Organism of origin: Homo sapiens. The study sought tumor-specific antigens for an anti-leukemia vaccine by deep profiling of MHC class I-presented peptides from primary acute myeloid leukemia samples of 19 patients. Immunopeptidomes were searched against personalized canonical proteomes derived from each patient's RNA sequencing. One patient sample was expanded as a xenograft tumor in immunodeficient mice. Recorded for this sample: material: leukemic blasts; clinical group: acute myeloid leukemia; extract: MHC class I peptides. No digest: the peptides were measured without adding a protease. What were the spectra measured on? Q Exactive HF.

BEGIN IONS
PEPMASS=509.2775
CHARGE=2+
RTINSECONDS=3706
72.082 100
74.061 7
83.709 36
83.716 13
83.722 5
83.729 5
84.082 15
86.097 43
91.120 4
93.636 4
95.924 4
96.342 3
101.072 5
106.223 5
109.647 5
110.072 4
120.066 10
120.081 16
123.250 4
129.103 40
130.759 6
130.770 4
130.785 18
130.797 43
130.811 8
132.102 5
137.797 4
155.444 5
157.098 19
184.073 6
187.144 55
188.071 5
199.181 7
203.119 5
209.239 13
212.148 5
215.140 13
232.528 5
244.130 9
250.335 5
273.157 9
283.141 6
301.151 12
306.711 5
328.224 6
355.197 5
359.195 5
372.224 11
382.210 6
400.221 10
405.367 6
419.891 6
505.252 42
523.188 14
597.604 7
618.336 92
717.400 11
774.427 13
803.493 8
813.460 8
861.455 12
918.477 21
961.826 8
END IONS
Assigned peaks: 505.252 (y4), 618.336 (y5 +I), 717.400 (y6 +V), 774.427 (y7 +G), 861.455 (y8 +S), 918.477 (y9 +G), 157.098 (b2 +VG), 244.130 (b3 +S), 301.151 (b4 +G), 400.221 (b5 +V), 813.460 (b9), 283.141 (b4-H2O), 382.210 (b5-H2O), 129.103 (a2), 273.157 (a4), 372.224 (a5), 72.082 (Imm-V), 86.097 (Imm-L/I)
Possible sequences:
  VGSGVIGRSW 0.99
Theoretical neutral mass: 1016.5403 Da
Mass error: +0.1 ppm
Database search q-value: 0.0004
Protein's organism: Homo sapiens